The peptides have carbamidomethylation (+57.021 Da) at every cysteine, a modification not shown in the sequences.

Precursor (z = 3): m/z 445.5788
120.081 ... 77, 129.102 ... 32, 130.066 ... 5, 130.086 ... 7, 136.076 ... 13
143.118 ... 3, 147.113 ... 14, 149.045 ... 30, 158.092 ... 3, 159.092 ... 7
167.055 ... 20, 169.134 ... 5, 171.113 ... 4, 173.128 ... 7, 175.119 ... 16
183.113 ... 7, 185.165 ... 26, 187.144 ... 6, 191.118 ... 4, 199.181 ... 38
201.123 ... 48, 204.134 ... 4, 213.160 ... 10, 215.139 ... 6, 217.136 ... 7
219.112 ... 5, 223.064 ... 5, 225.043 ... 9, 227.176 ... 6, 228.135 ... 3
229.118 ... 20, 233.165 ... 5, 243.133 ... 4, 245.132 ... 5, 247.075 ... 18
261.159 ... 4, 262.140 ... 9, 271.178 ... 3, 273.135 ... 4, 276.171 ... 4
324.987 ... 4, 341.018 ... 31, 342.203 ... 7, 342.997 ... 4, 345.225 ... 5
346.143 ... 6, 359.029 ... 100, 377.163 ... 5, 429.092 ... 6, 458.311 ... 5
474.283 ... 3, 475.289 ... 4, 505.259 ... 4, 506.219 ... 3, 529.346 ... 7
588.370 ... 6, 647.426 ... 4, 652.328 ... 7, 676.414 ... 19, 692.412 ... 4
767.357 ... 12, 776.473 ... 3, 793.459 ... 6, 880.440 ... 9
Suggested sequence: LLDLLDFKDDK (50%); alternatively LIDLLDFKDDK (50%)
The sequence fits with Ile and with Leu.
Observed mass: 1333.715 Da
Assigned peaks, taking the likeliest candidate: Imm-F at 120.081, y1-H2O at 129.102, y1-NH3 at 130.086, y1 at 147.113, a2 at 199.181, b2 at 227.176, y2 at 262.140, b3 at 342.203, y3 at 377.163, y4 at 505.259, y5 at 652.328, y6 at 767.357, y7 at 880.440

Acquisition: The peptides come from proteins digested with trypsin. Which instrument and fragmentation? Q Exactive HF and HCD.